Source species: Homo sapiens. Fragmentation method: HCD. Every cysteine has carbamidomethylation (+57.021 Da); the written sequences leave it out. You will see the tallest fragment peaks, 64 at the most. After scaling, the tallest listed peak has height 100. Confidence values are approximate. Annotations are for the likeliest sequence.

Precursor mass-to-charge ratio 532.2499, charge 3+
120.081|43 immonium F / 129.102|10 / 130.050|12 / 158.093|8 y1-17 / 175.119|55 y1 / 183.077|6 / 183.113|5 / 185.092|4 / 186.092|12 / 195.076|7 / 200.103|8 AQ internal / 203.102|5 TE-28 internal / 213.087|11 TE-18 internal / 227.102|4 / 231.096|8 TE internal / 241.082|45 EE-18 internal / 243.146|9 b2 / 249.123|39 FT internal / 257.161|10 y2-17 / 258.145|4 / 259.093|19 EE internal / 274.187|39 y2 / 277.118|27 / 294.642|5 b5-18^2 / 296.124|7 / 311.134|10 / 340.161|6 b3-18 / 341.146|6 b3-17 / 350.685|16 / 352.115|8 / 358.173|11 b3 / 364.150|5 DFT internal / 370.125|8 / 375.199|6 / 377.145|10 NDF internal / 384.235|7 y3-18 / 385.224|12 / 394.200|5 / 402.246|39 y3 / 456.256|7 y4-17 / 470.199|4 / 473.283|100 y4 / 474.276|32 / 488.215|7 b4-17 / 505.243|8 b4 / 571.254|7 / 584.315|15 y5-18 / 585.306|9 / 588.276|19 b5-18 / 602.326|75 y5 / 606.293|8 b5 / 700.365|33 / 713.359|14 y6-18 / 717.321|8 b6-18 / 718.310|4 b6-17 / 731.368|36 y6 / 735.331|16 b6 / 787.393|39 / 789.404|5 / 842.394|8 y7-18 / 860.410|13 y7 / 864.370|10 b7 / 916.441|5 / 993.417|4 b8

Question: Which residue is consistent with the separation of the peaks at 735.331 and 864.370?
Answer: With a residue mass of 129.043, glutamate (E) matches the gap of 129.039.

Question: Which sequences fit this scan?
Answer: KNDFTEEEEAQVR
Confidence: confident, 99%